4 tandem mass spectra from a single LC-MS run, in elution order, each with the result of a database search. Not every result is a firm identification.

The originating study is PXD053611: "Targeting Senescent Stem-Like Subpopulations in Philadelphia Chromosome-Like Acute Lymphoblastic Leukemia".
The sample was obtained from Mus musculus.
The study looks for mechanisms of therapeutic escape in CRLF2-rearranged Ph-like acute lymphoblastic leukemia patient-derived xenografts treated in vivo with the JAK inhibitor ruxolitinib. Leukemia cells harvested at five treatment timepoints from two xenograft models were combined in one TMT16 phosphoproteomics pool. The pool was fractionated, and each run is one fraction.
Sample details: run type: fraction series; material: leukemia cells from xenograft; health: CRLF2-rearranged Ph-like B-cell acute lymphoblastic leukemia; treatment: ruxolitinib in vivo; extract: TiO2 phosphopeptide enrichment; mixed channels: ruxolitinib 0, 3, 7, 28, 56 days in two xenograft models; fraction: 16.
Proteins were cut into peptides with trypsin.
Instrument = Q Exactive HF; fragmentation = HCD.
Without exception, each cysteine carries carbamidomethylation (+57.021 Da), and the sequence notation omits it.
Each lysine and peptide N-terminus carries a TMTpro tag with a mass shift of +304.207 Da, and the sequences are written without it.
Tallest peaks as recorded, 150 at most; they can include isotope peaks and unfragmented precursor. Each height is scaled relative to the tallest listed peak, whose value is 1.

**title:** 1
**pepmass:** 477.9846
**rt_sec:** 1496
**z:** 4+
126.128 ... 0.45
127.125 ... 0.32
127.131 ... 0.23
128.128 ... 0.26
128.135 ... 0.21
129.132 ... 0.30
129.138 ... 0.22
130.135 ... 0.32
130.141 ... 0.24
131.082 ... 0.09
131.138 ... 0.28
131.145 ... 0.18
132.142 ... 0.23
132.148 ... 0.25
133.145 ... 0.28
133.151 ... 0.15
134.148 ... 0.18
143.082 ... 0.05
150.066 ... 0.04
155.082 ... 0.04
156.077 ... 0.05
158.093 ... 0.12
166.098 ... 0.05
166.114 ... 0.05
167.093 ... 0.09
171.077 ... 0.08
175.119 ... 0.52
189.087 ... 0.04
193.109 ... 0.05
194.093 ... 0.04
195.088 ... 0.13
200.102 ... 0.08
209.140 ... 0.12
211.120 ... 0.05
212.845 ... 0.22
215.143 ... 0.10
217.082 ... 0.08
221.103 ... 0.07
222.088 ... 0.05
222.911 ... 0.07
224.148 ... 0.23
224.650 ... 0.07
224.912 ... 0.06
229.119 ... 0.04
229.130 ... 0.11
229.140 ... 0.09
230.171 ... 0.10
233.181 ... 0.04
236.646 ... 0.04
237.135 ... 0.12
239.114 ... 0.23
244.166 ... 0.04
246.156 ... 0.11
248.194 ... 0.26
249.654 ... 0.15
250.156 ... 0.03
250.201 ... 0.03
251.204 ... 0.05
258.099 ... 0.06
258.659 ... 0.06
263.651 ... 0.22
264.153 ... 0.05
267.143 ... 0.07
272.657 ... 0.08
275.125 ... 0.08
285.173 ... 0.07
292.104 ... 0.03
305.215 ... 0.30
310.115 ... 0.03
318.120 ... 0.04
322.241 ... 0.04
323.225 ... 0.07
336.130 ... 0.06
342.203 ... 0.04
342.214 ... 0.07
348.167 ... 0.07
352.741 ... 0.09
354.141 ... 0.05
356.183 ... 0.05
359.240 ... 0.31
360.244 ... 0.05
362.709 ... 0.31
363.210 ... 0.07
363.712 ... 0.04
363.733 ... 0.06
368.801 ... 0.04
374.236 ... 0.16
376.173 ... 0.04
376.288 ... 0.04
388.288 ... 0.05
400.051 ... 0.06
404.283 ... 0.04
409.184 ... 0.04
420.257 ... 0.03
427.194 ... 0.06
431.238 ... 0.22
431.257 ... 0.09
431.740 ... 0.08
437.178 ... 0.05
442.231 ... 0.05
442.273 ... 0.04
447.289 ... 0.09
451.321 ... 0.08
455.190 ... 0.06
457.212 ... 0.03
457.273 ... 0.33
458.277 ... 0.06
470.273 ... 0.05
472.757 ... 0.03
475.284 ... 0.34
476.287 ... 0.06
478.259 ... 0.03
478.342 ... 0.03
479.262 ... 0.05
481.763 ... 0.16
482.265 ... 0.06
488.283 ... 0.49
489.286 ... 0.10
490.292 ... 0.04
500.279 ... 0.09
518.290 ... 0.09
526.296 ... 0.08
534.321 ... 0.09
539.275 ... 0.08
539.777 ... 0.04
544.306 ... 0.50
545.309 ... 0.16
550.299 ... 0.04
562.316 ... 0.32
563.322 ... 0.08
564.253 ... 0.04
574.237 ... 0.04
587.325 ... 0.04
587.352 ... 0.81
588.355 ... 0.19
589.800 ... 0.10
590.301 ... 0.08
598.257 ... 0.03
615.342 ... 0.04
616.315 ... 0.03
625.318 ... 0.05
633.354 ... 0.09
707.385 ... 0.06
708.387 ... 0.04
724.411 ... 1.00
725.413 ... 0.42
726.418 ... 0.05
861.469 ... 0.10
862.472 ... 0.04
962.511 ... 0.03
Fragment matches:
  175.119 y1 +R
  246.156 y2 +A
  359.240 y3 +L
  488.283 y4 +E
  587.352 y5 +V
  724.411 y6 +H
  362.709 y6 2+
  861.469 y7 +H
  431.238 y7 2+
  962.511 y8 +T
  481.763 y8 2+
  539.275 y9 2+ +D
  589.800 y10 2+ +T
  625.318 y11 2+ +A
  158.093 y1-NH3
  229.130 y2-NH3
  342.214 y3-NH3
  470.273 y4-H2O
  285.173 y5-H2O 2+
  707.385 y6-NH3
  472.757 y8-H2O 2+
  616.315 y11-H2O 2+
  475.284 b2-H3PO4
  562.316 b3-H3PO4
  633.354 b4-H3PO4
  171.077 TS-H2O internal
  189.087 TS internal
  209.140 HV-CO internal
  211.120 TH-CO internal
  217.082 TD internal
  221.103 TH-H2O internal
  229.119 VE internal
  237.135 HV internal
  239.114 TH internal
  275.125 HH internal
  336.130 DTH-H2O internal
  342.203 VEL internal
  354.141 DTH internal
  376.173 THH internal
  455.190 TDTH internal
  479.262 HVEL internal
  305.215 whole tag
  126.128 reporter ion
  127.125 reporter ion
  127.131 reporter ion
  128.128 reporter ion
  128.135 reporter ion
  129.132 reporter ion
  129.138 reporter ion
  130.135 reporter ion
  130.141 reporter ion
  131.138 reporter ion
  131.145 reporter ion
  132.142 reporter ion
  132.148 reporter ion
  133.145 reporter ion
  133.151 reporter ion
  134.148 reporter ion
  360.244 y3 13C
  363.210 y6 2+ 13C
  363.712 y6 2+ 13C2
  431.740 y7 2+ 13C
  476.287 b2-H3PO4 13C
  482.265 y8 2+ 13C
  489.286 y4 13C
  490.292 y4 13C2
  539.777 y9 2+ 13C
  563.322 b3-H3PO4 13C
  588.355 y5 13C
  590.301 y10 2+ 13C
  708.387 y6-NH3 13C
  725.413 y6 13C
  726.418 y6 13C2
  862.472 y7 13C
Top candidate: S(+79.97)TSATDTHHVELAR (confidence 65%); or STS(+79.97)ATDTHHVELAR (confidence 15%); or ST(+79.97)SATDTHHVELAR (confidence 15%)

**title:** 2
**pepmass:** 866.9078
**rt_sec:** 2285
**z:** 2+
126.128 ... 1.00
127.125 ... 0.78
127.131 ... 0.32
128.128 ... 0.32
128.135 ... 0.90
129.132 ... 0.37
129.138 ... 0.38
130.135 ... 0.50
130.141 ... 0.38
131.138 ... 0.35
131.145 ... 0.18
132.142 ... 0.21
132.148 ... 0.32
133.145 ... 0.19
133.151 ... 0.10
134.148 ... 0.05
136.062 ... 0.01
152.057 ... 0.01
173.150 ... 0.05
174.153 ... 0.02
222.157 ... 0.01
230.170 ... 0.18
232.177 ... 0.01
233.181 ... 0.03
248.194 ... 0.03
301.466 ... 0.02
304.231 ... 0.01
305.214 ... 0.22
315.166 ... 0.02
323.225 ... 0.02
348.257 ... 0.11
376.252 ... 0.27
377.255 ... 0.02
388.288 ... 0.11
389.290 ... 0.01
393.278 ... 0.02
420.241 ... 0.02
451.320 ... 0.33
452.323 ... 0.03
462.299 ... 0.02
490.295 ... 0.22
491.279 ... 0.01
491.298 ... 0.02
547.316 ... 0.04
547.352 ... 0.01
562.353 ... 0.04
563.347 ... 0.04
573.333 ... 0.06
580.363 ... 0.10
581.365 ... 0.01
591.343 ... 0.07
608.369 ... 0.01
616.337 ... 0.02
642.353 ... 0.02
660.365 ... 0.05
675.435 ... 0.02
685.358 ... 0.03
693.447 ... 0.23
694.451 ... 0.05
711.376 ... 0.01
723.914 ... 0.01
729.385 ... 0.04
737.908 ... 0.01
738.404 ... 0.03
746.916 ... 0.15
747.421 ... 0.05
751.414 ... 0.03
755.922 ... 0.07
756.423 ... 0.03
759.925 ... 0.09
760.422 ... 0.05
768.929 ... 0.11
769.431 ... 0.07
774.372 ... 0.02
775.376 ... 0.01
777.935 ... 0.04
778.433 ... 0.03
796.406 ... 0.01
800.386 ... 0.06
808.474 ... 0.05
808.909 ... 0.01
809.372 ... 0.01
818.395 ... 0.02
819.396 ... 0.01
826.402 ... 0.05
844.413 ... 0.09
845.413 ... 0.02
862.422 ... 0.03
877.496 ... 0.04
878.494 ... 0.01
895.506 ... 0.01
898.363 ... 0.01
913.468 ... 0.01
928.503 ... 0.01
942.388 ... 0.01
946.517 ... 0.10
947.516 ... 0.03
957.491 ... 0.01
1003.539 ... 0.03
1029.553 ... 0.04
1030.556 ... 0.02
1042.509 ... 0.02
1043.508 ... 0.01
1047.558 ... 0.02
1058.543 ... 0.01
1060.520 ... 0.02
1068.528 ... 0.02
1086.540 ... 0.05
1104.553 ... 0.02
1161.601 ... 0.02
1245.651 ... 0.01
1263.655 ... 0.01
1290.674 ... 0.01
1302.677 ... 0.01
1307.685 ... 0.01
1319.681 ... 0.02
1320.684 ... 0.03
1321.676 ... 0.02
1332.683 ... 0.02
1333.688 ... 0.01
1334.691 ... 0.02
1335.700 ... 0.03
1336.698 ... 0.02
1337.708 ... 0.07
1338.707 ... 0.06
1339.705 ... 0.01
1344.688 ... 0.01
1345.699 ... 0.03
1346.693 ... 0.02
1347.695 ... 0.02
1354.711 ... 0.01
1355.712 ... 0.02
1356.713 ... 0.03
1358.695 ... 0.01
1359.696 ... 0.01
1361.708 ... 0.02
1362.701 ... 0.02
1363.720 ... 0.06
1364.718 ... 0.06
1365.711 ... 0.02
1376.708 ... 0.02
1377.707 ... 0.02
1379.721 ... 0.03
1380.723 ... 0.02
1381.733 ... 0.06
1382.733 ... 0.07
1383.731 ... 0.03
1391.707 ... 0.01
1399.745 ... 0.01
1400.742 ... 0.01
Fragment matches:
  451.320 y1 +K
  580.363 y2 +E
  693.447 y3 +L
  808.474 y4 +D
  376.252 b1 +A
  490.295 b2 +N
  591.343 b3 +T
  562.353 y2-H2O
  675.435 y3-H2O
  877.496 y5-H3PO4
  573.333 b3-H2O
  660.365 b4-H3PO4
  942.388 b6-H3PO4
  348.257 a1
  462.299 a2
  563.347 a3
  305.214 whole tag
  126.128 reporter ion
  127.125 reporter ion
  127.131 reporter ion
  128.128 reporter ion
  128.135 reporter ion
  129.132 reporter ion
  129.138 reporter ion
  130.135 reporter ion
  130.141 reporter ion
  131.138 reporter ion
  131.145 reporter ion
  132.142 reporter ion
  132.148 reporter ion
  133.145 reporter ion
  133.151 reporter ion
  134.148 reporter ion
  377.255 b1 13C
  452.323 y1 13C
  491.298 b2 13C
  581.365 y2 13C
  694.451 y3 13C
  878.494 y5-H3PO4 13C
Top candidate: ANTS(+79.97)S(+79.97)DLEK (confidence 98%)
Modified residues: phosphorylation on S4 and phosphorylation on S5 | Bond coverage: 7 of 8

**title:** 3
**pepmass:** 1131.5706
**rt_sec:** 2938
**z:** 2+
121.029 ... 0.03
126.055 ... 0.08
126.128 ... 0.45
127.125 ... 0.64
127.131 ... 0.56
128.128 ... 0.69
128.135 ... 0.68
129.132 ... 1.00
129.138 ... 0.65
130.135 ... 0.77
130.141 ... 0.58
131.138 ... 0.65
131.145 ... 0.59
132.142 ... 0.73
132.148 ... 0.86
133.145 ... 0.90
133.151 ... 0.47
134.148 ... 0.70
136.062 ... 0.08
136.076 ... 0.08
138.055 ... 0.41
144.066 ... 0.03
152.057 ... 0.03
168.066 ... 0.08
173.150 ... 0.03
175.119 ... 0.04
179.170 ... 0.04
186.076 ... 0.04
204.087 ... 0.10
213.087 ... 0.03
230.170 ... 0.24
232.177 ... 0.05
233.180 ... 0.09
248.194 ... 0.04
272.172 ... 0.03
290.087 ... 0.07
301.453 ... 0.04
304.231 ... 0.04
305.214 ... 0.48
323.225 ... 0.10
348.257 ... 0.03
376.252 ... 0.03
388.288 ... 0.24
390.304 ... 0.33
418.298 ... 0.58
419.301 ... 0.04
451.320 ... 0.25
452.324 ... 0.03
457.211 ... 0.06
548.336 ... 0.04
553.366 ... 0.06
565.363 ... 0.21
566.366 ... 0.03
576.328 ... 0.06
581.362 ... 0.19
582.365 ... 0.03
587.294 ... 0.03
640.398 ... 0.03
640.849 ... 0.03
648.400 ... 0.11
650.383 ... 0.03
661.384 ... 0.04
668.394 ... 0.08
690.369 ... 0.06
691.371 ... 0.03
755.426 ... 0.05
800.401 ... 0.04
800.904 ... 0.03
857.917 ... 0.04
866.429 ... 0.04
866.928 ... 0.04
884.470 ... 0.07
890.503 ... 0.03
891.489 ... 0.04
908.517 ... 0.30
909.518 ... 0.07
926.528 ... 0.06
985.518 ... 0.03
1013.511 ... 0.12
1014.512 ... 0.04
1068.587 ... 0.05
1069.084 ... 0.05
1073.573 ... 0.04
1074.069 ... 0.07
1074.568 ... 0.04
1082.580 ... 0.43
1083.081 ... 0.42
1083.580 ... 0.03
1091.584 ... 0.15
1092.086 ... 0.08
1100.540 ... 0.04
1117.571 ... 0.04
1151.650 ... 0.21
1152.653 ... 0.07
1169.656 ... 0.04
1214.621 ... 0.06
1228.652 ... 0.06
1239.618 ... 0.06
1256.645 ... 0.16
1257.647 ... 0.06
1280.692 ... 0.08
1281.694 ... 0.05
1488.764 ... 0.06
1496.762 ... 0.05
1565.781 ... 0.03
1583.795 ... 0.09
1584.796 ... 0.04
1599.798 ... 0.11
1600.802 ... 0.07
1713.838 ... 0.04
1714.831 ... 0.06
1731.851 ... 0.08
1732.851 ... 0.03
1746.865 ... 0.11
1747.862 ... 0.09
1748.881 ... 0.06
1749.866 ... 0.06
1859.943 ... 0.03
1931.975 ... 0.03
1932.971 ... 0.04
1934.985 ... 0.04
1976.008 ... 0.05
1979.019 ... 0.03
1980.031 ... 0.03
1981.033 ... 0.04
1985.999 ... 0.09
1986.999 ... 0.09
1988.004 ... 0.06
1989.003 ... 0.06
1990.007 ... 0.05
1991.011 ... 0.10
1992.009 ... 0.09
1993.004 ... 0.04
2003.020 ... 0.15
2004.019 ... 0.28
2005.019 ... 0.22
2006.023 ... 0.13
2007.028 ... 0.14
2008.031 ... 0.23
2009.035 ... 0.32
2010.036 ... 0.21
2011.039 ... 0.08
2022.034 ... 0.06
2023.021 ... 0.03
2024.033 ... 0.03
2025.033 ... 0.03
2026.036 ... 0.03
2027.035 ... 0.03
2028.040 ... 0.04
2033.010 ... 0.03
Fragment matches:
  451.320 y1 +K
  565.363 y2 +N
  418.298 b1 +L
  581.362 b2 +Y
  668.394 b3 +S
  755.426 b4 +S
  884.470 b5 +E
  1013.511 b6 +E
  1100.540 b7 +S
  1256.645 b8 +R
  548.336 y2-NH3
  648.400 y3-H3PO4
  908.517 y5-H3PO4
  1151.650 y7-H3PO4
  576.328 y7-H3PO4 2+
  1280.692 y8-H3PO4
  640.849 y8-H3PO4 2+
  1496.762 y10-H3PO4
  1583.795 y11-H3PO4
  1746.865 y12-H3PO4
  650.383 b3-H2O
  1239.618 b8-NH3
  1599.798 b11-H3PO4
  800.401 b11-H3PO4 2+
  1713.838 b12-H3PO4
  390.304 a1
  553.366 a2
  640.398 a3
  985.518 a6
  1228.652 a8
  1082.580 precursor-H3PO4 2+
  136.076 Imm-Y
  305.214 whole tag
  126.128 reporter ion
  127.125 reporter ion
  127.131 reporter ion
  128.128 reporter ion
  128.135 reporter ion
  129.132 reporter ion
  129.138 reporter ion
  130.135 reporter ion
  130.141 reporter ion
  131.138 reporter ion
  131.145 reporter ion
  132.142 reporter ion
  132.148 reporter ion
  133.145 reporter ion
  133.151 reporter ion
  134.148 reporter ion
  419.301 b1 13C
  452.324 y1 13C
  566.366 y2 13C
  582.365 b2 13C
  800.904 b11-H3PO4 2+ 13C
  909.518 y5-H3PO4 13C
  1014.512 b6 13C
  1083.081 precursor-H3PO4 2+ 13C
  1083.580 precursor-H3PO4 2+ 13C2
  1152.653 y7-H3PO4 13C
  1257.647 b8 13C
  1281.694 y8-H3PO4 13C
  1584.796 y11-H3PO4 13C
  1600.802 b11-H3PO4 13C
  1714.831 b12-H3PO4 13C
  1747.862 y12-H3PO4 13C
Top candidate: LYSSEESRPYT(+79.97)NK (confidence 99%)
Modified residues: phosphorylation on T11 | Bond coverage: 10 of 12

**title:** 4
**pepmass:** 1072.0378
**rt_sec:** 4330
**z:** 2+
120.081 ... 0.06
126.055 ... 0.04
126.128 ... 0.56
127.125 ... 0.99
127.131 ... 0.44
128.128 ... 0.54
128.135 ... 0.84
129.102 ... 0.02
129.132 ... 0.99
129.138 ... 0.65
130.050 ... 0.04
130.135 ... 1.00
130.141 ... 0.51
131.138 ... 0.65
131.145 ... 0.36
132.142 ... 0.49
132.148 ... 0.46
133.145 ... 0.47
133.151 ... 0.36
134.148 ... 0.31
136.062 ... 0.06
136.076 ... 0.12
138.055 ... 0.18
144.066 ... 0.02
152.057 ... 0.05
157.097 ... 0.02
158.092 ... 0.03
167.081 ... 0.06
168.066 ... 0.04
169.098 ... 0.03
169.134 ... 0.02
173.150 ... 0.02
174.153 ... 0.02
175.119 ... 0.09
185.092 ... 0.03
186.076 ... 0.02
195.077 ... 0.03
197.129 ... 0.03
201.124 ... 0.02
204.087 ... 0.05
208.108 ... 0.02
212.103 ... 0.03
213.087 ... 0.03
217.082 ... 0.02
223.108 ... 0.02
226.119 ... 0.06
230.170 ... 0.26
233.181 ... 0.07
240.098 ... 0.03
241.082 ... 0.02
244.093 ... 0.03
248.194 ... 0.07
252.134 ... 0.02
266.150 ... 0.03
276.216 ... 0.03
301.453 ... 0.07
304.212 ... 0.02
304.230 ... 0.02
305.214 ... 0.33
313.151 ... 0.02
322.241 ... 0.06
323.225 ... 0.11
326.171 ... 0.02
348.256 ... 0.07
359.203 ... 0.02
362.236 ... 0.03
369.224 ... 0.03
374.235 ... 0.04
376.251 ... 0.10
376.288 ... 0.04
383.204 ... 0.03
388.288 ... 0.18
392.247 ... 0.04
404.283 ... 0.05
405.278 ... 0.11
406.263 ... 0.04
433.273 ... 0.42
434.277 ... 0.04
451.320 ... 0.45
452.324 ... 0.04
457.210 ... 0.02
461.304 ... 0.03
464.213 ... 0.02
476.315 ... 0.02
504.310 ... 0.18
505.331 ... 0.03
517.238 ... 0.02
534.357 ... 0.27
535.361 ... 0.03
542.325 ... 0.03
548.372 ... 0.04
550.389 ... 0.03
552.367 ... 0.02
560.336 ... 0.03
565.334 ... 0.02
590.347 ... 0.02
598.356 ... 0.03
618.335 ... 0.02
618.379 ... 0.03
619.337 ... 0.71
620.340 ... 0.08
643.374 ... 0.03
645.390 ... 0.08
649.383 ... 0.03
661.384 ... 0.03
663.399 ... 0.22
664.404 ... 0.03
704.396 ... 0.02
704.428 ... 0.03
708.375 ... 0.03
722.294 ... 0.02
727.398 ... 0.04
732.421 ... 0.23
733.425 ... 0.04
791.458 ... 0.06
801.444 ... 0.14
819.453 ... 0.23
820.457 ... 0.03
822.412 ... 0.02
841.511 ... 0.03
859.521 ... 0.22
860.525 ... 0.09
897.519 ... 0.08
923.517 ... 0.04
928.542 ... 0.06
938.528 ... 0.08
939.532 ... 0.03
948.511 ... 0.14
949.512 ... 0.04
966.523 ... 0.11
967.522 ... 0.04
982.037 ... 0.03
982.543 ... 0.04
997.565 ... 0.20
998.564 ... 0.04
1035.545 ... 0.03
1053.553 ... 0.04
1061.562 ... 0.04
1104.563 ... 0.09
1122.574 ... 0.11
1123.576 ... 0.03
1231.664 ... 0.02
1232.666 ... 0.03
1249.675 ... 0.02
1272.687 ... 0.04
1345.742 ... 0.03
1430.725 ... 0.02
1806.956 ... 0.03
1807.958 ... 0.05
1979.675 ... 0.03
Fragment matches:
  451.320 y1 +K
  598.356 y2 +M(+15.99)
  727.398 y3 +E
  923.517 y5 +PV
  433.273 b1 +Q
  504.310 b2 +A
  619.337 b3 +D
  732.421 b4 +L
  819.453 b5 +S
  966.523 b6 +F
  1053.553 b7 +S
  534.357 y2-CH4SO
  663.399 y3-CH4SO
  859.521 y5-CH4SO
  801.444 b5-H2O
  948.511 b6-H2O
  1035.545 b7-H2O
  1122.574 b8-H3PO4
  405.278 a1
  476.315 a2
  704.428 a4
  791.458 a5
  938.528 a6
  326.171 PVE internal
  120.081 Imm-F
  305.214 whole tag
  126.128 reporter ion
  127.125 reporter ion
  127.131 reporter ion
  128.128 reporter ion
  128.135 reporter ion
  129.132 reporter ion
  129.138 reporter ion
  130.135 reporter ion
  130.141 reporter ion
  131.138 reporter ion
  131.145 reporter ion
  132.142 reporter ion
  132.148 reporter ion
  133.145 reporter ion
  133.151 reporter ion
  134.148 reporter ion
  434.277 b1 13C
  452.324 y1 13C
  535.361 y2-CH4SO 13C
  620.340 b3 13C
  664.404 y3-CH4SO 13C
  733.425 b4 13C
  820.457 b5 13C
  860.525 y5-CH4SO 13C
  939.532 a6 13C
  949.512 b6-H2O 13C
  967.522 b6 13C
  1123.576 b8-H3PO4 13C
Top candidate: QADLSFSS(+79.97)PVEM(+15.99)K (confidence 98%)
Modified residues: phosphorylation on S8 and oxidation on M12 | Bond coverage: 11 of 12